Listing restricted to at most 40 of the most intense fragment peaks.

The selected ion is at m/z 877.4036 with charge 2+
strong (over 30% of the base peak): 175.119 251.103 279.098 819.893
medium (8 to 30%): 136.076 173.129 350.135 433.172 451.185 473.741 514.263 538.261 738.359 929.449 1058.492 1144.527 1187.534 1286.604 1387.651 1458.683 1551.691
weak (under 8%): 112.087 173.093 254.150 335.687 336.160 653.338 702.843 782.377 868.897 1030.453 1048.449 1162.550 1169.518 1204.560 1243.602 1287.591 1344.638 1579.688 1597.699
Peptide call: DYATVEEFERD[Dehydrated]LER
Posterior probability: 0.65
Competing matches: DYATVEEFERDLE[Dehydrated]R (0.25)
Same sequence; the site is what is uncertain.
Neutral mass: 1752.793 Da
Explained peaks, assuming the first:
112.087 → Imm-R-17
136.076 → Imm-Y
173.093 → internal AT
175.119 → y1
251.103 → a2
279.098 → b2
350.135 → b3
433.172 → b4-18
451.185 → b4
473.741 → y7^2
514.263 → y4
538.261 → y8^2
653.338 → y5-17
702.843 → y11^2
738.359 → y12^2
782.377 → y6-17
819.893 → y13^2
868.897 → precursor-17^2
929.449 → y7-17
1058.492 → y8-17
1187.534 → y9-17
1204.560 → y9
1286.604 → y10-17
1387.651 → y11-17
1458.683 → y12-17
1551.691 → a13
1579.688 → b13

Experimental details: The sample derives from Haloferax volcanii. Enzyme: trypsin. Mass spectrometer LTQ Orbitrap Velos, fragmentation HCD.